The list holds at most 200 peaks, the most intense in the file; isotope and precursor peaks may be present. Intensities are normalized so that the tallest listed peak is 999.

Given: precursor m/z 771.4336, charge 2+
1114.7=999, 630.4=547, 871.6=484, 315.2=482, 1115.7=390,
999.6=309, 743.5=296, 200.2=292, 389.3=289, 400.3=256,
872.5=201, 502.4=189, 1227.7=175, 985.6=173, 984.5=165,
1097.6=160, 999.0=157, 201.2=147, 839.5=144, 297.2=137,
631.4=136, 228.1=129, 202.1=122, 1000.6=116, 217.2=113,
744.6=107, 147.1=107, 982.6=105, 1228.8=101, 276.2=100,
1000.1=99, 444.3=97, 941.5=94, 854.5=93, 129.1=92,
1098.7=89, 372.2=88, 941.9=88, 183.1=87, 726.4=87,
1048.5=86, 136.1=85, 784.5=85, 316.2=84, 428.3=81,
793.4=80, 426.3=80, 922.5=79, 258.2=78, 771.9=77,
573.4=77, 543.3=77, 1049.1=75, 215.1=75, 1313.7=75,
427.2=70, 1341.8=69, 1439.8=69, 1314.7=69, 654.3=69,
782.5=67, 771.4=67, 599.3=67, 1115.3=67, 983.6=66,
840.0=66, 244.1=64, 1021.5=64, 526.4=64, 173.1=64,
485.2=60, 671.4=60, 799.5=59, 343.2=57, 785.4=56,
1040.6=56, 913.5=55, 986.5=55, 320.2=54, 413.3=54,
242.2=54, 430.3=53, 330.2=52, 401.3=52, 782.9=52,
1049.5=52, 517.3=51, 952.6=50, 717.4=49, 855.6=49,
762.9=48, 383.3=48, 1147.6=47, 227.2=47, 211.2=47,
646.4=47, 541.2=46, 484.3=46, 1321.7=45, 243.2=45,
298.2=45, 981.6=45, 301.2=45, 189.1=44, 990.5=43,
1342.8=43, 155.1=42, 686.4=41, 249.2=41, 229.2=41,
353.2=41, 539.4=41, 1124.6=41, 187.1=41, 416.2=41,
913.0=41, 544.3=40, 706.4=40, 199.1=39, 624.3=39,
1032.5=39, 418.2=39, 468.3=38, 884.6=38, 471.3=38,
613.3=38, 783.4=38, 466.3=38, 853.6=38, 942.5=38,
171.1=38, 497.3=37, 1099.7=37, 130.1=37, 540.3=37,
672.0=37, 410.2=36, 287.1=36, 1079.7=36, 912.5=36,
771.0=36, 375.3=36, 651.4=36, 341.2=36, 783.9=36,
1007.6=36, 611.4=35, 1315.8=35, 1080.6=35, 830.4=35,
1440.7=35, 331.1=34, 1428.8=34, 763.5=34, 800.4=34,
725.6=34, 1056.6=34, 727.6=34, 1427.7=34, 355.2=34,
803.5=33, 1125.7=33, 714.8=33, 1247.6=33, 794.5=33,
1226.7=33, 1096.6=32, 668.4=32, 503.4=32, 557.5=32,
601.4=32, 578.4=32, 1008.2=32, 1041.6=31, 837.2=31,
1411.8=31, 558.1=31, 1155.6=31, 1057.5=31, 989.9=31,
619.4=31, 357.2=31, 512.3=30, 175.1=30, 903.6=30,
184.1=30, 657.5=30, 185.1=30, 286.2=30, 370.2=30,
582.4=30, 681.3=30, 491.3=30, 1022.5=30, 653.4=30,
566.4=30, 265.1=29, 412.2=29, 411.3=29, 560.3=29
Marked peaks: y1 147.1, y2 276.2, y3 389.3, y4 502.4, y5 573.4, y6 630.4, y7 743.5, y8 871.6, y9 999.6, y10 1114.7, y11 1227.7, y12 1341.8, y13 1428.8, b2 201.2, b3 315.2, b4 428.3, b5 543.3, b7 799.5, b8 912.5, b10 1040.6, y1-18 129.1, y6-17 613.3, y7-17 726.4, y8-18 853.6, y8-17 854.5, y9-18 981.6, y9-17 982.6, y10-18 1096.6, y10-17 1097.6, y13-17 1411.8, b2-18 183.1, b3-18 297.2, b5-17 526.4, b6-18 653.4, b6-17 654.3, a2 173.1, a4 400.3, a9 941.5, y3-17 or y7^2 372.2, y4 isotope 503.4, y6 isotope 631.4, y7-17 isotope 727.6, y7 isotope 744.6, b7 isotope 800.4, y8-17 isotope 855.6, y8 isotope 872.5, y9-17 isotope 983.6, b10 isotope 1041.6, y10-17 isotope 1098.7, y11 isotope 1228.8, y12 isotope 1342.8
Call: LSNIDQQIGAILEK
Estimated confidence: firm, 99%
Modifications: none | Formula: C67H116N18O23 | Error: +4.3 ppm | Bonds covered: 13 of 13 | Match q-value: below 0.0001 | Protein: SMC domain protein (Nmar_1245, A9A1G2) | Location: 485-498 | Protein's organism: Nitrosopumilus maritimus | Precursor neutral mass: 1540.853 Da

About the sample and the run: Origin (species): Nitrosopumilus maritimus SCM1. Recorded for this sample: strain: SCM1; material: whole cells; medium: trace metal clean medium with 1 mM ammonia. The proteins had been digested by trypsin. Instrument used: Orbitrap Fusion. Fragment m/z values are accurate only to about 0.5.